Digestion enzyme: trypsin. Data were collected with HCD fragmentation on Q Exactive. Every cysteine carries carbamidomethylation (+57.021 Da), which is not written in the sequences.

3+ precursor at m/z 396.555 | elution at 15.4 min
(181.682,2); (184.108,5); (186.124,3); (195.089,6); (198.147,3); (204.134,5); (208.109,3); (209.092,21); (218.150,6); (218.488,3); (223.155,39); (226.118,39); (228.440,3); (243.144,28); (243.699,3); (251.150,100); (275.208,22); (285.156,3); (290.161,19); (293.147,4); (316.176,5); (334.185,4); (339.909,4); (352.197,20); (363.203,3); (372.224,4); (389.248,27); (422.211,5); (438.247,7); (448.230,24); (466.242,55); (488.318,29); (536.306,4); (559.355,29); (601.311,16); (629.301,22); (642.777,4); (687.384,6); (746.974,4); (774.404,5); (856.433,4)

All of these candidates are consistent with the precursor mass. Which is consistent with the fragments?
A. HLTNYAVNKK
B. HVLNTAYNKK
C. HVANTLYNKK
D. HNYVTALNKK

Choice A, HLTNYAVNKK.

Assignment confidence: confident, 99%
Explained peaks:
b2	251.150
b4	466.242
a2	223.155
y4	488.318
y5	559.355
internal NK	243.144
y3	389.248
b4-H2O	448.230
y2	275.208
b5	629.301
b3	352.197
a5	601.311
a4	438.247
b3-H2O	334.185
y3-NH3	372.224
internal AVN	285.156